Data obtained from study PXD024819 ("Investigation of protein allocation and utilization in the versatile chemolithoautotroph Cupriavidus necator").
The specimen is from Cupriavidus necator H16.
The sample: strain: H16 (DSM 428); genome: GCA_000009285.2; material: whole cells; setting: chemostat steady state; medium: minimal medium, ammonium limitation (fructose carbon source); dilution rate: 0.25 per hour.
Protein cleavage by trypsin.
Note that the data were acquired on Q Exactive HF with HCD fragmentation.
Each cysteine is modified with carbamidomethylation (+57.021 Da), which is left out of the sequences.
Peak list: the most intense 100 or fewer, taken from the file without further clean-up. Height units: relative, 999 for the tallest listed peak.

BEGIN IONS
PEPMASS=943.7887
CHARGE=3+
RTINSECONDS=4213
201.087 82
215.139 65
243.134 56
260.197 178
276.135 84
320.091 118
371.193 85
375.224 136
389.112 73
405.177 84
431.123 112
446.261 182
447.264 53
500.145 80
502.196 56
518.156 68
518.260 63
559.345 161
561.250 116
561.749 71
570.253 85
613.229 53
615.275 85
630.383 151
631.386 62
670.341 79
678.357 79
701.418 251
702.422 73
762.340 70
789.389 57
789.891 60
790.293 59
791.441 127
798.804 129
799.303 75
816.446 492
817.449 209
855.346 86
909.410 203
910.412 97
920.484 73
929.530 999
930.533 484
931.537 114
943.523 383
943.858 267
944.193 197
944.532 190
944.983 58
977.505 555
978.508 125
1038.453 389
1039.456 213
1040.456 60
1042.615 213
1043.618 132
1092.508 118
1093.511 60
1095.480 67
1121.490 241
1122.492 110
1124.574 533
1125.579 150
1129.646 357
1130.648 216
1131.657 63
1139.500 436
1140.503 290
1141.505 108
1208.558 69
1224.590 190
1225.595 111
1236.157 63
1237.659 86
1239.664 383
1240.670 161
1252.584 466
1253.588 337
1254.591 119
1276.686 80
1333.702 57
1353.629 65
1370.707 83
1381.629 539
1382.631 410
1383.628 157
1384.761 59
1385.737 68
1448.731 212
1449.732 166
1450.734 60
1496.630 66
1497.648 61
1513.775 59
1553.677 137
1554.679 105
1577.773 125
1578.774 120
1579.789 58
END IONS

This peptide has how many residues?
25 residues long.

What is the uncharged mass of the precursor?
From (m/z − 1.00728) × 3 we get 2828.344 Da.

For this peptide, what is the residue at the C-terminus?
K, lysine.

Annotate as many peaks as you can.
260.20: y2; 375.22: y3; 446.26: y4; 559.35: y5; 630.38: y6; 701.42: y7; 816.45: y8; 929.53: y9; 1042.62: y10; 1129.65: y11; 1276.69: y12; 1333.70: y13; 1448.73: y14; 1577.77: y15; 789.39: y15(2+); 201.09: b2; 615.28: b5; 762.34: b6; 909.41: b7; 1038.45: b8; 1139.50: b9; 570.25: b9(2+); 1252.58: b10; 1381.63: b11; 1553.68: b13; 1513.78: y15-CH4SO; 1121.49: b9-H2O; 561.25: b9-H2O(2+); 1224.59: a10; 1353.63: a11; 215.14: internal TI; 243.13: internal IE; 320.09: internal N[+0.9840]GM[+15.9949]; 371.19: internal LDAA; 405.18: internal GM[+15.9949]SI; 447.26: y4+i; 561.75: b9-H2O(2+)+i; 631.39: y6+i; 702.42: y7+i; 789.89: y15(2+)+i; 817.45: y8+i; 910.41: b7+i; 930.53: y9+i; 931.54: y9+2i; 1039.46: b8+i; 1040.46: b8+2i; 1043.62: y10+i; 1122.49: b9-H2O+i; 1130.65: y11+i; 1131.66: y11+2i; 1140.50: b9+i; 1141.51: b9+2i; 1225.60: a10+i; 1253.59: b10+i; 1254.59: b10+2i; 1382.63: b11+i; 1383.63: b11+2i; 1449.73: y14+i; 1450.73: y14+2i; 1554.68: b13+i; 1578.77: y15+i; 1579.79: y15+2i

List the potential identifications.
AEEERFFETIEN[+0.9840]GM[+15.9949]SILDAALADLK - very high

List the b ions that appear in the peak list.
b2, b5, b6, b7, b8, b9, b10, b11 and b13.

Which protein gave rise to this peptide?
Alanine--tRNA ligase (alaS, Q0K823), residues 358 to 382.

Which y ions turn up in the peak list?
y2, y3, y4, y5, y6, y7, y8, y9, y10, y11, y12, y13, y14 and y15.

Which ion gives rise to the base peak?
The ion y9 gives the peak at m/z 929.530; it corresponds to the last 9 residues (LDAALADLK), charge 1+.